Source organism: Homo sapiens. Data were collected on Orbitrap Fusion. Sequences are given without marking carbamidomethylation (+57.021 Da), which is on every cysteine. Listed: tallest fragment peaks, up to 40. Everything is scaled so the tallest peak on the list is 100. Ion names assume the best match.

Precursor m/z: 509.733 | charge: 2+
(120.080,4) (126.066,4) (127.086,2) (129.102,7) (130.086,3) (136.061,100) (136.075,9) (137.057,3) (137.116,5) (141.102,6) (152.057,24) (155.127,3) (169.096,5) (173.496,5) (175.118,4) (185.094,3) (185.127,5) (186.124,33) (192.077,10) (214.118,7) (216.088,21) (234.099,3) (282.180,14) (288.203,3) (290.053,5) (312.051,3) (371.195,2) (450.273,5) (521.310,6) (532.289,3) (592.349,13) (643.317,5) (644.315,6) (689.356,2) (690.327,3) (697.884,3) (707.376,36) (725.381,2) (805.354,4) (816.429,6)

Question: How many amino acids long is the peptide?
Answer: 9 amino acid residues.

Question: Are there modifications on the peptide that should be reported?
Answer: Yes, this peptide carries phosphorylation on S7 and a heavy SILAC label on R9.

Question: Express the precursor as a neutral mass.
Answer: The m/z less the proton mass (1.00728), all multiplied by 2, is 1017.451 Da.

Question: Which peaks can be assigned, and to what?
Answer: 185.13 y1, 282.18 y2, 690.33 y6, 805.35 y7, 214.12 b2, 450.27 y4-H3PO4, 521.31 y5-H3PO4, 592.35 y6-H3PO4, 707.38 y7-H3PO4, 186.12 a2

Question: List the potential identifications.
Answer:
#1 NVDAAVS[Phospho]PR[Label:13C(6)15N(4)], very high

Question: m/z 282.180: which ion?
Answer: m/z 282.180 represents y2, namely the last 2 residues (PR), charge 1+.

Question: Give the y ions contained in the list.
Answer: y1, y2, y6 and y7.

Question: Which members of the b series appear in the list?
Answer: b2.

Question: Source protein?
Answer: Msx2-interacting protein (SPEN, Q96T58), residues 2095 to 2103.